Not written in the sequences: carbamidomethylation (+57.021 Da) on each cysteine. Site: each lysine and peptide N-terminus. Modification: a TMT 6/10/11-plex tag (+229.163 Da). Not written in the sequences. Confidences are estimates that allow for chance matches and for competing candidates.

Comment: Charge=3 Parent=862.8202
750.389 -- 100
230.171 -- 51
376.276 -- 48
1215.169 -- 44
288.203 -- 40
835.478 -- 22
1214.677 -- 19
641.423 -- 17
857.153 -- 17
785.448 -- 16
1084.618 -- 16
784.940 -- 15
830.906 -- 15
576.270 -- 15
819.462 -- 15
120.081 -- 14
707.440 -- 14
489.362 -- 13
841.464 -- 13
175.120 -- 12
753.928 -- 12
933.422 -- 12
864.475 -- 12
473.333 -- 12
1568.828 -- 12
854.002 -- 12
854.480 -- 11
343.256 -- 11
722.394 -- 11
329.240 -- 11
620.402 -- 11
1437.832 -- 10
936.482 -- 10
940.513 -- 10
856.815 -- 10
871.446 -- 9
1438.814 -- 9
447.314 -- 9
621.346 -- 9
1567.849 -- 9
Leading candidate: no confident match

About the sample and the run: The sample comes from Rattus norvegicus. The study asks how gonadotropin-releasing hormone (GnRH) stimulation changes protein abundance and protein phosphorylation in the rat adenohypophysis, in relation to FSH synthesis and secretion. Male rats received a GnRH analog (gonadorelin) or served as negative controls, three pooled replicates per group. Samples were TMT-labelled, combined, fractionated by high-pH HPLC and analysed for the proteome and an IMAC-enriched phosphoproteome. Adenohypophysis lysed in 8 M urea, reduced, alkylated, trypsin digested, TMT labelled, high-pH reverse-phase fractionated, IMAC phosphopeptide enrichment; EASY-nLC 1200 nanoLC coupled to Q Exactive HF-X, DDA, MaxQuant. Experimental condition: material: adenohypophysis; multiplexed conditions: negative control and GnRH (gonadorelin) treated. The protein sample was treated with trypsin for digestion. Fragmentation used: HCD.